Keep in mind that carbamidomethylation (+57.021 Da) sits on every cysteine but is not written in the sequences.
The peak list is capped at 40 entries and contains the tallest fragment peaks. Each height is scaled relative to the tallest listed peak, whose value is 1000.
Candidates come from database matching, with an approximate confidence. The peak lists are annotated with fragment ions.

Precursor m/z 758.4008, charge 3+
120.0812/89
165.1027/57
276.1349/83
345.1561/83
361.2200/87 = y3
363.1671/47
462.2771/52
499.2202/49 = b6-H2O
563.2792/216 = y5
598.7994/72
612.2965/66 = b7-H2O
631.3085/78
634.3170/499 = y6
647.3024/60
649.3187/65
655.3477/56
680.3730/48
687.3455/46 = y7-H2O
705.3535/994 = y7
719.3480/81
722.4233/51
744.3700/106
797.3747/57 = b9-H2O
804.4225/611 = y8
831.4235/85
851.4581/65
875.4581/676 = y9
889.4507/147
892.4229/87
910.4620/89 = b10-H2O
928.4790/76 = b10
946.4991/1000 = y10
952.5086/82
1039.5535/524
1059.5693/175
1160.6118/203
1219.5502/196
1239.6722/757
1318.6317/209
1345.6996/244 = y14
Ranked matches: {"GETAASINALGQTLAAVAASDVSR": "90%"}
Molecular formula: C94H161N29O36; Calculated mass: 2272.1659 Da; Explained intensity: 57%; Backbone bonds with an ion: 8 of 23; Protein match: Putative transmembrane protein (BN1205_007120, A0A125YW60); Location: 257-280
Probably mixed in: FQSISTEFLALMK/2 at m/z 757.90, with b2 276.1349, b3 363.1671, y4 462.2771, y6 722.4233, y9 1039.5535, y11 1239.6722

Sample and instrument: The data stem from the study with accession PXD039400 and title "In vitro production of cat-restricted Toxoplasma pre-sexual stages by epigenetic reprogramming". Species listed for the study: Homo sapiens and Toxoplasma gondii RH. Conditions of this sample: strain: RH AP2XII-1 mAID / AP2XI-2 mAID; material: infected human foreskin fibroblast cells; genotype: AP2XII-1 and AP2XI-2 conditional double knockdown (auxin-inducible degron); treatment: indole-3-acetic acid (AP2 depletion); time: 48 h; medium: DMEM with 10% fetal bovine serum. Digestion enzyme: trypsin. Instrument used: Q Exactive HF.